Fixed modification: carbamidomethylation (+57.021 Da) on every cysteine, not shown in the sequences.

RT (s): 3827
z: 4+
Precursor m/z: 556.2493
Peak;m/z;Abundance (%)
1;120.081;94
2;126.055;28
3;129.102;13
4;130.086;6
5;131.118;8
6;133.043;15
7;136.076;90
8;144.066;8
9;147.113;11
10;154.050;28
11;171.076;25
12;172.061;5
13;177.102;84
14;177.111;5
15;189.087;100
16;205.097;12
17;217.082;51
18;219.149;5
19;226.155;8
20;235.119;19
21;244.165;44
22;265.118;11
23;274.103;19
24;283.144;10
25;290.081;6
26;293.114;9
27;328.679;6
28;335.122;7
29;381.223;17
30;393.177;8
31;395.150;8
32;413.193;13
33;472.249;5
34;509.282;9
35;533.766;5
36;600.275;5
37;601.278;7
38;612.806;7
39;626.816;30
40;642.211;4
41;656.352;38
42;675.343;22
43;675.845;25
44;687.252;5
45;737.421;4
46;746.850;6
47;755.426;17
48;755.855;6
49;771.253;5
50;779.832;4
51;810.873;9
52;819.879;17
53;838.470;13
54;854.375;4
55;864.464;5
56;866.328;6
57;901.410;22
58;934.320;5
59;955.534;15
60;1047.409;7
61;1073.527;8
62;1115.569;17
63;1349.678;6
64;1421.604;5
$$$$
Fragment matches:
y1: 147.11
y2: 244.17
y3: 381.22
y4: 509.28
y5: 656.35
y5^2: 328.68
y6: 755.43
y8: 955.53
y9: 1115.57
y10^2: 626.82
y11: 1349.68
y11^2: 675.34
y13^2: 819.88
y14^2: 901.41
y14^3: 601.28
b2: 217.08
b3: 274.10
y1-H2O: 129.10
y1-NH3: 130.09
y2-H2O: 226.16
y12-NH3^2: 746.85
y13-H2O^2: 810.87
a2: 189.09
internal GF-CO: 177.10
internal GF: 205.10
internal PH: 235.12
internal YE-CO: 265.12
internal EC: 290.08
internal YE: 293.11
internal CPH: 395.15
internal FQH: 413.19
immonium F: 120.08
immonium C(cam): 133.04
immonium Y: 136.08
y11^2 isotope: 675.85
First choice: SEGFYECPHCSLVFQHPK (confidence 0.99)
Calculated mass: 2220.9721 Da; Mass error: -1.8 ppm; Matched intensity: 79%; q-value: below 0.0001; From protein: Zinc finger protein 358-like (LOC113499063, A0A7E5W3J2); Protein's organism: Trichoplusia ni; Neutral mass: 2220.968 Da; Order not fixed by the main ion series: S1-E2, E6-C7, S11-L12

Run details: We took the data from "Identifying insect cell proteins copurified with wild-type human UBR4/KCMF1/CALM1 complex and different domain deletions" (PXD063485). The sample originates from Trichoplusia ni. The sample: strain: High Five cells; material: purified recombinant human UBR4/KCMF1/CALM1 complex with copurified insect proteins; extract: HisTrap affinity and size-exclusion purification. Protein cleavage by trypsin. Precursors were fragmented using HCD; instrument: Orbitrap Exploris 480.